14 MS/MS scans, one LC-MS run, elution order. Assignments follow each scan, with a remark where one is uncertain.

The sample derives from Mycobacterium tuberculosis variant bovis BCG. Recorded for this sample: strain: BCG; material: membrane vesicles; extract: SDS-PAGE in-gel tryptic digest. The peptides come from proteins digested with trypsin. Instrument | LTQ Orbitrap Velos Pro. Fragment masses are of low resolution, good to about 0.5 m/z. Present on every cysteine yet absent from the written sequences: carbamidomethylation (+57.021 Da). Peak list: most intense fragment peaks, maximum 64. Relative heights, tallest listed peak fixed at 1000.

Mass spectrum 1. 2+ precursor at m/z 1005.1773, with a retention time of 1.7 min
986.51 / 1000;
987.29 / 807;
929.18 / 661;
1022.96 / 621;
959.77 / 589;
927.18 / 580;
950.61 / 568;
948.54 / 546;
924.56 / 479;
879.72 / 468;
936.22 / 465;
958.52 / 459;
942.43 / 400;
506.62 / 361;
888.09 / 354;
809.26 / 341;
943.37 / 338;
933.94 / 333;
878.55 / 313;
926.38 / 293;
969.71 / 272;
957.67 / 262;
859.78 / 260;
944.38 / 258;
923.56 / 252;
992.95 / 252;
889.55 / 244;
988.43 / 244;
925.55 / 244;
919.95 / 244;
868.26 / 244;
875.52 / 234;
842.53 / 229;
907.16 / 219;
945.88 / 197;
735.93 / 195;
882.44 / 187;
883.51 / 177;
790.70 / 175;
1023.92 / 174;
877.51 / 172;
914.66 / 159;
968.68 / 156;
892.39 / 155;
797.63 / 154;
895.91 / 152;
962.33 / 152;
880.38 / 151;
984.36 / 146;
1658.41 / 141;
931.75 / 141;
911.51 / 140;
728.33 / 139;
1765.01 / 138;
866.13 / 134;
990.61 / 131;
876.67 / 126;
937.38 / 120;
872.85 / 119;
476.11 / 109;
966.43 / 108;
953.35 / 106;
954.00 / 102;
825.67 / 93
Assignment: no reliable match

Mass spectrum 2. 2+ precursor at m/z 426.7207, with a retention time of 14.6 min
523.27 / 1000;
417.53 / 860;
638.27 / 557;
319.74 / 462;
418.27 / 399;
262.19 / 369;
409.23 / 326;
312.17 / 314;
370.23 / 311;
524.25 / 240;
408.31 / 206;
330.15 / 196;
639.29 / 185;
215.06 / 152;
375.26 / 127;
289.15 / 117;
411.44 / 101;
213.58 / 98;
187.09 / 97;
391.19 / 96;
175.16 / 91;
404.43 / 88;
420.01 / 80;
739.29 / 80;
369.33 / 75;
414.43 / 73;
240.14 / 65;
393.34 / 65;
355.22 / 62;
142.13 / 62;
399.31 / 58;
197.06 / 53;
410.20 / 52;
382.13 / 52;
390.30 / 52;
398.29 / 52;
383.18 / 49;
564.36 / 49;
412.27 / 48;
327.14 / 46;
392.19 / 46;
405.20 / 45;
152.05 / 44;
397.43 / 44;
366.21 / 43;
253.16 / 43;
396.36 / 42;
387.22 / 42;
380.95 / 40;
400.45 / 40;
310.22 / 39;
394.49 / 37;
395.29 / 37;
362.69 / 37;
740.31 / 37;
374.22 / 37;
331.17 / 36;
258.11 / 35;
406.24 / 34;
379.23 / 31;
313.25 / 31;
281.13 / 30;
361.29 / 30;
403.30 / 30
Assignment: LTDPHNR
Confidence: 70%
Close rivals: another sequence or form - 30%
What each peak is:
* 523.27 = y4
* 417.53 = precursor-H2O^2
* 638.27 = y5
* 319.74 = y5^2
* 262.19 = y4^2
* 409.23 = b4-H2O or y3-NH3
* 312.17 = b3-H2O
* 370.23 = y6^2
* 524.25 = y4 iso1
* 330.15 = b3
* 639.29 = y5 iso1
* 215.06 = b2
* 289.15 = y2
* 187.09 = a2
* 175.16 = y1
* 739.29 = y6
* 197.06 = b2-H2O
* 564.36 = b5
* 740.31 = y6 iso1

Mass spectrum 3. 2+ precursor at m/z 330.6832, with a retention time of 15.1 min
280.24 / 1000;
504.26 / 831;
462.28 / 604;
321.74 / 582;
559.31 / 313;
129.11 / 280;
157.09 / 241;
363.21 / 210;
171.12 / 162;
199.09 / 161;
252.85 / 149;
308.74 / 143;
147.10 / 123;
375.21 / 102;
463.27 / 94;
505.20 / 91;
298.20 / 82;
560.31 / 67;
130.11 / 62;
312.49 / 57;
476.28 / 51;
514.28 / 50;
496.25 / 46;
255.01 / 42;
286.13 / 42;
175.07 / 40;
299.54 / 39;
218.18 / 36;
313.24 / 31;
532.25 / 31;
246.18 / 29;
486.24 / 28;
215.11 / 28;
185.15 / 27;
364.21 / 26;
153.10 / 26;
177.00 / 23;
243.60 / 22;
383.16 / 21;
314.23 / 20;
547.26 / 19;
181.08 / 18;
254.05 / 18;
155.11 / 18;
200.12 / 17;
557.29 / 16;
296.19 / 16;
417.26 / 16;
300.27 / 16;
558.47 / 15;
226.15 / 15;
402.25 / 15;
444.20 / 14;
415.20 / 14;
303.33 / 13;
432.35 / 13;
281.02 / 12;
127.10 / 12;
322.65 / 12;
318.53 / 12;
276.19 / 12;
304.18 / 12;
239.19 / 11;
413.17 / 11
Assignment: unidentified

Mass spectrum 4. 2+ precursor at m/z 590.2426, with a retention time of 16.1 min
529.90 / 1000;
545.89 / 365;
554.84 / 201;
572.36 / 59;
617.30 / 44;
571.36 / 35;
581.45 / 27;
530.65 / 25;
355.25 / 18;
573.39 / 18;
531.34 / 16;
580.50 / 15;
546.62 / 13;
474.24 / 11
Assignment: unidentified

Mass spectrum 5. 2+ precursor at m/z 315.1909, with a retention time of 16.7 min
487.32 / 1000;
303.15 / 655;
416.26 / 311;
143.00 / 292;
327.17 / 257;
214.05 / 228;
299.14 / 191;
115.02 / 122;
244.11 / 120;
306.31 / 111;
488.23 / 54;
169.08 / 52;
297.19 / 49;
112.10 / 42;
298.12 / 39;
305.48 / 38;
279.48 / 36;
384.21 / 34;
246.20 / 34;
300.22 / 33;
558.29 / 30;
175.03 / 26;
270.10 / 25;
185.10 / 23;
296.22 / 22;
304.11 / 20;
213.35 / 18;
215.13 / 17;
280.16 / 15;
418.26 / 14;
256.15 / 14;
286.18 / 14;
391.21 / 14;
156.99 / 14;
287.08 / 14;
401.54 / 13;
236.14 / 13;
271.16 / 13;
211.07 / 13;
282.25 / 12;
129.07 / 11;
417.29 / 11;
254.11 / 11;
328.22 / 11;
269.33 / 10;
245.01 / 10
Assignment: AAAIGAR
Confidence: 95%
Close rivals: none in contention
PTMs: none | Matched intensity: 85% | Bond coverage: 6 of 6 | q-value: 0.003 | Source protein: Triacylglyceride transporter Rv1410c (Rv1410c, P9WJY3) | Residues the ladder does not order: none
What each peak is:
* 487.32 = y5
* 303.15 = y3
* 416.26 = y4
* 143.00 = b2
* 327.17 = b4
* 214.05 = b3
* 299.14 = a4
* 115.02 = a2
* 244.11 = y5^2
* 306.31 = precursor-H2O^2
* 488.23 = y5 iso1
* 384.21 = b5
* 246.20 = y2
* 558.29 = y6
* 175.03 = y1
* 417.29 = y4 iso1

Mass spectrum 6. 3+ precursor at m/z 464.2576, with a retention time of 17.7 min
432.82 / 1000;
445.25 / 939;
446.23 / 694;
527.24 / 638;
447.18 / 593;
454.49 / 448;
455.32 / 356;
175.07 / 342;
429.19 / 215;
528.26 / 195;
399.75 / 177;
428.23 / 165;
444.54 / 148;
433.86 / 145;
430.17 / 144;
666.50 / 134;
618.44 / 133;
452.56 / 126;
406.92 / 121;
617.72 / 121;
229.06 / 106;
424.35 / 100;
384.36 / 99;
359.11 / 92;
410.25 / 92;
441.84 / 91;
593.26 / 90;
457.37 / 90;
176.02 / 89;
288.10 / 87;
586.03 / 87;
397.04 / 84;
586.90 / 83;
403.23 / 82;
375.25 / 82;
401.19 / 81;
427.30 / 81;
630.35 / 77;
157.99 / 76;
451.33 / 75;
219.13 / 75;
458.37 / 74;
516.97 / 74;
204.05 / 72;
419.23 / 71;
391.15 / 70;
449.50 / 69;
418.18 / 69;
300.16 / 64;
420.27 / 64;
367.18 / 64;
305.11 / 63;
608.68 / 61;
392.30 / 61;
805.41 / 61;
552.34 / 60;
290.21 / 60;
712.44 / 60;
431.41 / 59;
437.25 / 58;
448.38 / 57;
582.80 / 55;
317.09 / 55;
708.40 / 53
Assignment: RPLPERDPAPSR
Confidence: 90%
Close rivals: none in contention
PTMs: none | Matched intensity: 28% | Bond coverage: 7 of 11 | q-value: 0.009 | Source protein: Galactose-1-phosphate uridylyltransferase (galT_1, A0A0E8VFI6) | Residues the ladder does not order: P2-L3, P4-E5, P8-A9, P10-S11
What each peak is:
* 432.82 = b7^2
* 527.24 = y5
* 175.07 = y1
* 528.26 = y5 iso1
* 399.75 = y7^2
* 617.72 = y11^2
* 359.11 = y3
* 593.26 = b5
* 375.25 = b6^2
* 516.97 = b9^2
* 367.18 = b3

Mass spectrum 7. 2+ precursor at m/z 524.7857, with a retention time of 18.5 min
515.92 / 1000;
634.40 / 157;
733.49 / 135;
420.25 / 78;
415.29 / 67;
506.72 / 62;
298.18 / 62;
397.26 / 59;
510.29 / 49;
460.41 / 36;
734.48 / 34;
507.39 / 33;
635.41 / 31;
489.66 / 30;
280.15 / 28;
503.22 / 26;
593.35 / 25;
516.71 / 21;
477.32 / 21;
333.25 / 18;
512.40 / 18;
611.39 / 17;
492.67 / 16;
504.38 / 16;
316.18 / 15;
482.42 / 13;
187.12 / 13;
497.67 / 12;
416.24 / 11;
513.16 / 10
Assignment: unassigned

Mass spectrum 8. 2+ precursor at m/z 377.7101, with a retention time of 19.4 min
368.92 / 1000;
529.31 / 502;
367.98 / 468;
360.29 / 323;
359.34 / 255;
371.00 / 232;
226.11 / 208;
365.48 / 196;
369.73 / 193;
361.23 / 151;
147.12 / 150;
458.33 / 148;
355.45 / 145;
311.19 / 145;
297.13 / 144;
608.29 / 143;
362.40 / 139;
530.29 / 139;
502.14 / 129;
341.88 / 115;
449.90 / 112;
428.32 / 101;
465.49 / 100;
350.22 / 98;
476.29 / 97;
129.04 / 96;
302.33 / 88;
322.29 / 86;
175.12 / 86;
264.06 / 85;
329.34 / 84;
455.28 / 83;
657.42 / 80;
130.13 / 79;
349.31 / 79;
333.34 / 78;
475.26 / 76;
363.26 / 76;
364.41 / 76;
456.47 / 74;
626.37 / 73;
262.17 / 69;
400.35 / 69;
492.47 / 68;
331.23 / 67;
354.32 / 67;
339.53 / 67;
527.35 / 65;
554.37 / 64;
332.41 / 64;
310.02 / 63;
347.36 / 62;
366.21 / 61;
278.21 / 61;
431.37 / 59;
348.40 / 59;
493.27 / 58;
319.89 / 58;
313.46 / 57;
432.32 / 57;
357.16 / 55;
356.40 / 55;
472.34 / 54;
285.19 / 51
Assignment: no confident match

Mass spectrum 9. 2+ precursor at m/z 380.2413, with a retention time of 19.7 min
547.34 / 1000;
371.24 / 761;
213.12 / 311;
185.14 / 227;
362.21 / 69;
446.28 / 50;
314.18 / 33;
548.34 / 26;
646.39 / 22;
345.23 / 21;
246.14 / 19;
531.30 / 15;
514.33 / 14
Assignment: VIGTTLR
Confidence: 60%
Close rivals: LTVSIAR - 15%; another sequence or form - 25%
What each peak is (first sequence):
* 547.34 = y5
* 213.12 = b2
* 185.14 = a2
* 548.34 = y5 iso1

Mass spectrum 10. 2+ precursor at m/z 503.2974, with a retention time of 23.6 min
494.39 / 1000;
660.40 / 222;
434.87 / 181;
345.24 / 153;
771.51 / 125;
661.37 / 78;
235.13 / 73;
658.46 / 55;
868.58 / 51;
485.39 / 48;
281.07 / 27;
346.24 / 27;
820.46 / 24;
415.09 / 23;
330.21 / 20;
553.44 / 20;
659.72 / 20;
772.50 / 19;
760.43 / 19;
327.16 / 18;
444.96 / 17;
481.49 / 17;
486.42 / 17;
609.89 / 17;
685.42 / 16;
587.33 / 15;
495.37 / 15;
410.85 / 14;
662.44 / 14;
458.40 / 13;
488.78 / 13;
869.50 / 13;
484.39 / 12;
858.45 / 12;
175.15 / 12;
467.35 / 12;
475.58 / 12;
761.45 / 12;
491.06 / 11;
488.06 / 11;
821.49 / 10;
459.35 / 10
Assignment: HPLAEAVIR
Confidence: 90%
Close rivals: none in contention
PTMs: none | Matched intensity: 62% | Bond coverage: 3 of 8 | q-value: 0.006 | Source protein: Manganese-exporting P-type ATPase (ctpC, P9WPT5) | Residues the ladder does not order: A4-R9
What each peak is:
* 494.39 = precursor-H2O^2
* 434.87 = y8^2
* 771.51 = y7
* 235.13 = b2
* 658.46 = y6
* 868.58 = y8
* 330.21 = b3-H2O
* 772.50 = y7 iso1
* 869.50 = y8 iso1

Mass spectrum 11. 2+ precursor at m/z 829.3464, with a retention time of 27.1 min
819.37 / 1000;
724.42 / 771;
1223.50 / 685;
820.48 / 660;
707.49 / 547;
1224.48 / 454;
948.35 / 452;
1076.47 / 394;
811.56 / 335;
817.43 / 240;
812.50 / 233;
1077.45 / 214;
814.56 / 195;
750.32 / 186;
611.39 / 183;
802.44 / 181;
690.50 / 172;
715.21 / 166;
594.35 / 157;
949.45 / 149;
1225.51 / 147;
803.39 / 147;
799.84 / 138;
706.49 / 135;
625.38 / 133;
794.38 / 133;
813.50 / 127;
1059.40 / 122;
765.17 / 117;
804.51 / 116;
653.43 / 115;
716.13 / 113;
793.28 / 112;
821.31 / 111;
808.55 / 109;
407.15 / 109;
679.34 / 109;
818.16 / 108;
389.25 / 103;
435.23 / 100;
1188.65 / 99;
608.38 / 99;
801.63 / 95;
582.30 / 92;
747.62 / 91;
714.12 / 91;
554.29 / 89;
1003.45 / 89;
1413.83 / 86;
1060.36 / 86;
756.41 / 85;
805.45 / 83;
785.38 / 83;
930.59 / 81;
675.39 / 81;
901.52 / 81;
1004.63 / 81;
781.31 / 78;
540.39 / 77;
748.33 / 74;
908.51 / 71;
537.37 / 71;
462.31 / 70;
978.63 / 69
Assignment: unknown

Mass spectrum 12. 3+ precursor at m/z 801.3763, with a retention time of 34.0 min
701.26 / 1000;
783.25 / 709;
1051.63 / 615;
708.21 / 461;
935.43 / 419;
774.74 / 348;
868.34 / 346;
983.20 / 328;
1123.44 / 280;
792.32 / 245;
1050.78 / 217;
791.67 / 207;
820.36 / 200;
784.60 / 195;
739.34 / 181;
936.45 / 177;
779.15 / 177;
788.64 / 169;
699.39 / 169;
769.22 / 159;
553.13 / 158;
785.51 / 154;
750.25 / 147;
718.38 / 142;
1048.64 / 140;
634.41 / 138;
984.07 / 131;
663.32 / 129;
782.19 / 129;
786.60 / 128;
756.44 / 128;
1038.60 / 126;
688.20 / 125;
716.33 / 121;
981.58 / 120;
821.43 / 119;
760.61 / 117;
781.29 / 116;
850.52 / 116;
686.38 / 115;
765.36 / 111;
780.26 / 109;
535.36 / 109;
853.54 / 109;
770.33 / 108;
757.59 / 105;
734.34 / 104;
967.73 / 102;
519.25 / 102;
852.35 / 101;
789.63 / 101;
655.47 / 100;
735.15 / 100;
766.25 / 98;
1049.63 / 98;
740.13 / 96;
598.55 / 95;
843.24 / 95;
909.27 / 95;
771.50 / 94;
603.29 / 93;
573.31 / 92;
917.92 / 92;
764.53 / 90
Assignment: unknown

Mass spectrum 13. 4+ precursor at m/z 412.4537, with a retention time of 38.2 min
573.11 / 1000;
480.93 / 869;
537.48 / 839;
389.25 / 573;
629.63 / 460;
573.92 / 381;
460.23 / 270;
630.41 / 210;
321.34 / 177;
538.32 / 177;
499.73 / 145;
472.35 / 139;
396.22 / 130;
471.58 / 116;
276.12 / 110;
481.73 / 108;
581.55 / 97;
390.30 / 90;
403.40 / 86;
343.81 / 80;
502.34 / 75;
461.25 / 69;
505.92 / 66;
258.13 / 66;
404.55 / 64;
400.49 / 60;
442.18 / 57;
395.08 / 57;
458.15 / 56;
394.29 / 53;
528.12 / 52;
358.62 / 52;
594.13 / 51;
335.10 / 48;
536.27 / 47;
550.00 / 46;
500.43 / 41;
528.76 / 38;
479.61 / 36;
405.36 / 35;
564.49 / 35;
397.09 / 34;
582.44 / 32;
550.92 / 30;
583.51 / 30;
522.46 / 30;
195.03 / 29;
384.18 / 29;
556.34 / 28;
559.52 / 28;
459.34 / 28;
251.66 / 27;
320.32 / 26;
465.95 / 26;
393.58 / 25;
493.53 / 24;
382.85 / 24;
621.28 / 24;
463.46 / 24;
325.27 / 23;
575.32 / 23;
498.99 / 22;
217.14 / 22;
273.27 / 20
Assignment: no peptide assigned

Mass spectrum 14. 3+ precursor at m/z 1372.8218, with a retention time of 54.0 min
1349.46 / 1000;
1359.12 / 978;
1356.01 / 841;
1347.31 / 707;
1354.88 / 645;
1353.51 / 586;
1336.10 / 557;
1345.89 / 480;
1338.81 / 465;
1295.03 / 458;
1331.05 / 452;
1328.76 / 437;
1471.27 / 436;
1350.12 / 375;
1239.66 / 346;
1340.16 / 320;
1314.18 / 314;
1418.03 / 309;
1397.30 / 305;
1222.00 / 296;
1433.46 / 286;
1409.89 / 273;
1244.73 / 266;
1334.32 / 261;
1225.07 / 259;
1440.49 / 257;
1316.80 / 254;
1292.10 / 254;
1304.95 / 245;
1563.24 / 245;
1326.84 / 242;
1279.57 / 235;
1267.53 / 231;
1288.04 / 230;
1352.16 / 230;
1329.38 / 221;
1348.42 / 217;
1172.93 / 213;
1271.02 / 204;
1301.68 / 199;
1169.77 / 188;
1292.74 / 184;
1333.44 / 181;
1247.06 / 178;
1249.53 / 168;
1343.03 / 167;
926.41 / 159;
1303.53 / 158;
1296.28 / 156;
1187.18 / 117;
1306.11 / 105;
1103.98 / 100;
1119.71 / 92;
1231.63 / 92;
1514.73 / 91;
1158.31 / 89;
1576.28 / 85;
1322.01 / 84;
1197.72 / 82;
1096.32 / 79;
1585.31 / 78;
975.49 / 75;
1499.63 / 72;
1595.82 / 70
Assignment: unknown